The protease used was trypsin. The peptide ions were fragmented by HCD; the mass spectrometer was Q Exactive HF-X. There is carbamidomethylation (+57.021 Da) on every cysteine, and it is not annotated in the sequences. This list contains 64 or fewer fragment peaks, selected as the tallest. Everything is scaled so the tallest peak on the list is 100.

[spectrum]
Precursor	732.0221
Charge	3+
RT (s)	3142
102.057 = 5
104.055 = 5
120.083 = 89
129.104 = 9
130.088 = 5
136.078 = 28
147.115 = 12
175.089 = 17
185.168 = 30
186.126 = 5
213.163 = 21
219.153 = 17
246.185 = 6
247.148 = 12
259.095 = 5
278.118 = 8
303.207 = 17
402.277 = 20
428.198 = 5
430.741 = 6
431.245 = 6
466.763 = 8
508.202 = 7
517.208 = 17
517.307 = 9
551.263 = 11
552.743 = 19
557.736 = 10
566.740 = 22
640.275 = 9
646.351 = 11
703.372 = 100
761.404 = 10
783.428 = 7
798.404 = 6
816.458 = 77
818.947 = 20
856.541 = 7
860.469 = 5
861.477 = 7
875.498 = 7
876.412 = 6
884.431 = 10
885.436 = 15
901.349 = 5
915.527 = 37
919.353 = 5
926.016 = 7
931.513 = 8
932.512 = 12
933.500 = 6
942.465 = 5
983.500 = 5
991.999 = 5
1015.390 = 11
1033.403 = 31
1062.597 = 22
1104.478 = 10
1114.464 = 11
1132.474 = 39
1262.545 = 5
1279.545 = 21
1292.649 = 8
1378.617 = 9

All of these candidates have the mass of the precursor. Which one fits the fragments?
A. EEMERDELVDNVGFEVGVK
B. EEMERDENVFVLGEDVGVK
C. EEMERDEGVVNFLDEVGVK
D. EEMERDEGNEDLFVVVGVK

Answer: B

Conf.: probable
Annotation:
  703.372 y7
  120.083 imm. F
  816.458 y8
  1132.474 b9
  915.527 y9
  1033.403 b8
  185.168 internal VL-CO
  566.740 b9(2+)
  1062.597 y10
  213.163 internal VL
  1279.545 b10
  402.277 y4
  219.153 internal VF-CO
  517.208 b8(2+)
  303.207 y3
  247.148 internal VF
  147.115 y1
  1015.390 b8-H2O
  646.351 y6
  1114.464 b9-H2O
  1104.478 a9
  557.736 b9-H2O(2+)
  1378.617 b11
  517.307 y5
  129.104 y1-H2O
  640.275 b10(2+)
  508.202 b8-H2O(2+)
  246.185 y2
  259.095 b2
  919.353 b7
  130.088 y1-NH3
  901.349 b7-H2O
  102.057 a1
  104.055 imm. M
Another precursor seems to contribute: NAHDLPIVAYNVSGEYAMVK, 3+, precursor 731.04. Ions: b5 551.263, b7 761.404, b8 860.469, y8 884.431, b9 931.513, y9 983.500